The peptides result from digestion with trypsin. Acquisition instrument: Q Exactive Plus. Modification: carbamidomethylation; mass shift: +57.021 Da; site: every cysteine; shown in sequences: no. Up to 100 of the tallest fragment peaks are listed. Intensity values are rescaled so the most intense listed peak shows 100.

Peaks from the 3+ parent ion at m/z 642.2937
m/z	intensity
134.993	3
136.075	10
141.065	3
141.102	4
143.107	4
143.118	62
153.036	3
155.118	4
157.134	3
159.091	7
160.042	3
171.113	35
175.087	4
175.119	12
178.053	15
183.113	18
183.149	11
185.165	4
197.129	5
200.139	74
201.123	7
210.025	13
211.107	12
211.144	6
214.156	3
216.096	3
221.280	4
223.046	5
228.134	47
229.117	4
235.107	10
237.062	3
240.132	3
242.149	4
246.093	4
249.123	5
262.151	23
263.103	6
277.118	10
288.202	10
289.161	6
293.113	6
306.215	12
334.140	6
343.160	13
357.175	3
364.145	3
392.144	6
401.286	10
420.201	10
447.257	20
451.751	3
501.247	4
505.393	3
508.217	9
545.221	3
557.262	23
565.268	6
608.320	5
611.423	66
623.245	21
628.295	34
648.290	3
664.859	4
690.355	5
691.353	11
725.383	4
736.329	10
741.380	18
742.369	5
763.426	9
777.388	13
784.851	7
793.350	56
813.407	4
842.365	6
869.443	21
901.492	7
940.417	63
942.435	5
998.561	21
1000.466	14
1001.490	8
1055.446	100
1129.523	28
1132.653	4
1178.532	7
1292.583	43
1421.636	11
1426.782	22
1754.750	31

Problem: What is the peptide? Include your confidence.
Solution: AVADFEYEMQLAHMNR (prob. 0.99)

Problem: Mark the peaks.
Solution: 143.118 is a2+, 1292.583 is y10+, 171.113 is b2+, 628.295 is y5+, 1754.750 is y14+, 1129.523 is y9+, 557.262 is y4+, 869.443 is y7+, 741.380 is y6+, 175.119 is y1+, 1421.636 is y11+, 420.201 is y3+, 136.075 is imm Y, 784.851 is y12++, 392.144 is internal DFE, 289.161 is y2+, 842.365 is y13++, 565.268 is y9++, 334.140 is internal ADF, 242.149 is b3+, 214.156 is a3+, 357.175 is b4+

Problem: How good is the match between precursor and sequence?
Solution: theoretical_mz=642.2942; error=-0.8 ppm.

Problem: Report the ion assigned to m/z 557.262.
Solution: Peak at m/z 557.262, assigned y4+: the last 4 residues (HMNR), charge 1+.

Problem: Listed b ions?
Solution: b2, b3 and b4.